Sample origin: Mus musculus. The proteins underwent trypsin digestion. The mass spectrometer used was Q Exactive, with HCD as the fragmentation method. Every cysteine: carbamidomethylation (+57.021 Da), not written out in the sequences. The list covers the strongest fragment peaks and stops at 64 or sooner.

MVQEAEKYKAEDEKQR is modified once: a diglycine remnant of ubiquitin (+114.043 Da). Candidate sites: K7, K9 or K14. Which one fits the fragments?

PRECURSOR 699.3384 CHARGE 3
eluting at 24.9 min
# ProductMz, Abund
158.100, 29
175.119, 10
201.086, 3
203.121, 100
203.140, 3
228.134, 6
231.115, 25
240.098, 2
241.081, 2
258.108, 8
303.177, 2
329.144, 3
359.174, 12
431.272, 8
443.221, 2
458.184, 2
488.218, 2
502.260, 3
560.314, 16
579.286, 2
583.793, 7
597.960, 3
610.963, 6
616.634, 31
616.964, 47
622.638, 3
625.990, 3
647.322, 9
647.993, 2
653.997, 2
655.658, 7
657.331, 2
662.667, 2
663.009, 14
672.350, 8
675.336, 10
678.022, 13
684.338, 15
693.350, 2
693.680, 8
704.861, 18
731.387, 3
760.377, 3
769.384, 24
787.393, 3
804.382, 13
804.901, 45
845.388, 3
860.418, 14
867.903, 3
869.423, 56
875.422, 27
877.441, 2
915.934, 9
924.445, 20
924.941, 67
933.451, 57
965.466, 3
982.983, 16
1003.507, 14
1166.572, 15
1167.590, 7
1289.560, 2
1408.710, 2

The location is K7: MVQEAEK[+114.0429]YKAEDEKQR. Ion evidence (y9^2+ at 583.793, y8 at 1003.507 and y9 at 1166.572) fits K7, not K9. ion(s): y4 at 560.314, y7 at 875.422 and y9 at 1166.572 | fits: K7 | does not fit: K14.

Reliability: very strong
Marked peaks: 203.121: a2; 924.941: y14-17^2+; 933.451: y14^2+; 869.423: y13^2+; 804.901: y12^2+; 875.422: y7; 231.115: b2; 769.384: y11^2+; 924.445: y14-18^2+; 704.861: y10^2+; 982.983: y15^2+; 560.314: y4; 1166.572: y9; 1003.507: y8; 860.418: y13-18^2+; 804.382: y6; 359.174: b3; 675.336: y5; 175.119: y1; 431.272: y3; 258.108: int(QE); 583.793: y9^2+; 655.658: y15^3+; 228.134: int(VQ); 760.377: y11-18^2+; 329.144: int(QEA); 622.638: y14^3+; 201.086: int(EA); 502.260: y8^2+; 303.177: y2; 488.218: b4; 657.331: y5-18; 1408.710: y10; 443.221: int(AEK[+114.0429]); 240.098: int(QE-18); 458.184: int(QEAE)